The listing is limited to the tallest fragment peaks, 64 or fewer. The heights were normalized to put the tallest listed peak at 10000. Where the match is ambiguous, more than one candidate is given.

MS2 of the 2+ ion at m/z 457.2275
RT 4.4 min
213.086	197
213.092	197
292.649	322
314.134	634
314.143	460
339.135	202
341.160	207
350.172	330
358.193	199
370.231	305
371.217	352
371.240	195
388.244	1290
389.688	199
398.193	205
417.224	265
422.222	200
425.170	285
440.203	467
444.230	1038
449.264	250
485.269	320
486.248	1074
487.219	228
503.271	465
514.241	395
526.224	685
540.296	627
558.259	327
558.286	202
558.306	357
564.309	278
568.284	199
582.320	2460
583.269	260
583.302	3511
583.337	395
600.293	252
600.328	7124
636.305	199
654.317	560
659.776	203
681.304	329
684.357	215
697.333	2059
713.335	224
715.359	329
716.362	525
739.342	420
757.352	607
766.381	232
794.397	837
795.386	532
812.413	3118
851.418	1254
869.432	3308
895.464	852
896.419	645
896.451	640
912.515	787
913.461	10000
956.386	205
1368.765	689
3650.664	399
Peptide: TPDPDGRR
Reliability: firm, 99%
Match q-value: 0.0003
Ions assigned: {"314.13": "b3", "370.23": "y3-H2O", "371.22": "y3-NH3", "388.24": "y3", "398.19": "y7-NH3 2+", "425.17": "int(PDPD)", "485.27": "y4-H2O", "486.25": "y4-NH3", "503.27": "y4", "526.22": "b5", "582.32": "y5-H2O", "583.30": "y5-NH3", "600.33": "y5", "697.33": "y6-H2O", "715.36": "y6", "739.34": "b7", "794.40": "y7-H2O", "795.39": "y7-NH3", "812.41": "y7", "913.46": "prec"}

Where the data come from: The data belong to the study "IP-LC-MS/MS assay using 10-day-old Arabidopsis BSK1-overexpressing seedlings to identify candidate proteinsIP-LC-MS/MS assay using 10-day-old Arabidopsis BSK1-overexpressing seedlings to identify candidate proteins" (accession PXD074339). Sample: Arabidopsis thaliana. Recorded for this sample: material: seedlings; time: 10 days; extract: anti-GFP immunoprecipitation. Protease for the digest: trypsin. Instrument used: timsTOF Pro. Fragmentation used: CID.